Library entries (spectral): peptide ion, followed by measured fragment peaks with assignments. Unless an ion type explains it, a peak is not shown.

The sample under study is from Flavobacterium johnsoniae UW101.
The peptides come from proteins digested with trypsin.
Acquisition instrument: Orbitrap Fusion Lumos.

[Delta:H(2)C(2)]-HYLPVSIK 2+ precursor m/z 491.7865
110.070   7 [Imm-H]
129.101   25 [y1-H2O+]
130.085   34 [y1-NH3+]
136.075   4 [Imm-Y]
136.086   35 [a1+]
147.112   46 [y1+]
164.081   36 [b1+]
169.132   3 [internal PV-CO]
197.127   4 [internal PV]
260.195   13 [y2+]
266.148   7 [internal PVS-H2O]
269.143   8 [b4++]
284.159   7 [internal PVS]
299.148   22 [a2+]
327.143   60 [b2+]
347.227   17 [y3+]
397.242   5 [internal LPVS]
412.232   15 [a3+]
440.227   100 [b3+]
482.780   3 [p-H2O++]
537.278   5 [b4+]
543.347   22 [y5+]
608.351   6 [a5+]
636.347   26 [b5+]
656.430   17 [y6+]
705.367   44 [b6-H2O+]
723.378   17 [b6+]
818.452   5 [b7-H2O+]
819.489   11 [y7+]
Conf.: strong